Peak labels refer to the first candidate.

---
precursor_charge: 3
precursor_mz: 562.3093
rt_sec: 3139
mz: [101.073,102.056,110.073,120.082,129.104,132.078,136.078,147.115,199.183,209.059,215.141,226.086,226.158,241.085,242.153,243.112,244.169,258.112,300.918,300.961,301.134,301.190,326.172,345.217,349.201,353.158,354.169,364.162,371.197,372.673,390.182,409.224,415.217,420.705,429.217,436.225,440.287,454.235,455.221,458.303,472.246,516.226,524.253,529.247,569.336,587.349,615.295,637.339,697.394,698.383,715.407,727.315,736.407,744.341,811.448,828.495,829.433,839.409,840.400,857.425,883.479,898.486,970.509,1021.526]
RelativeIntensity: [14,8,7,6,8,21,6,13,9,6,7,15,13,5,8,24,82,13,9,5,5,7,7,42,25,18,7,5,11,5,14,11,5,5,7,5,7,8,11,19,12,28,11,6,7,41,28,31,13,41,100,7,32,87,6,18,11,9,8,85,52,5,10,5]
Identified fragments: 715.41 y6, 744.34 b6, 857.43 b7, 244.17 y2, 345.22 y3, 587.35 y5, 698.38 y6-NH3, 615.30 b5, 516.23 b4, 349.20 y6-H2O²⁺, 458.30 y4, 828.50 y7, 353.16 b3, 101.07 Q immonium, 226.16 y2-H2O, 697.39 y6-H2O, 147.12 y1, 258.11 int. QE, 472.25 int. QEIT, 829.43 a7, 371.20 int. IQE, 970.51 b8, 839.41 b7-H2O, 242.15 int. IQ, 129.10 y1-H2O, 840.40 b7-NH3, 102.06 E immonium, 569.34 y5-H2O, 215.14 int. IT, 429.22 b7²⁺, 727.32 b6-NH3, 110.07 H immonium, 136.08 Y immonium, 529.25 int. HYVE, 301.13 int. HY, 364.16 b6-NH3²⁺, 372.67 b6²⁺, 420.71 b7-NH3²⁺
Top hit: NTHYVELIQEITPK 0.99
Mods: none; Chemical formula: C76H121N19O24; Monoisotopic mass: 1683.8832 Da; Mass error: +13.6 ppm; Intensity explained: 72%; Cleavages seen: 11 of 13; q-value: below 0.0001; Protein match: Beta-phosphoglucomutase (pgmB, A0AB35G1B1); Position in protein: 83-96; Neutral mass: 1683.906 Da; Order not shown by the fragments: N1-H3
Apparently also in the isolation window: NQFVLDFSR/2 at m/z 563.30, with 243.11 b2, 390.18 b3, 409.22 y3, 524.25 y4, 637.34 y5, 736.41 y6, 883.48 y7

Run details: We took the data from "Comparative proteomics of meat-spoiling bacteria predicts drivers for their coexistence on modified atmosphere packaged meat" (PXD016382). Recorded for this sample: material: bacterial cells; medium: meat simulation medium; time: exponential growth phase. Proteins were subjected to digestion with trypsin. Spectra were acquired by HCD fragmentation; the instrument was Q Exactive HF-X.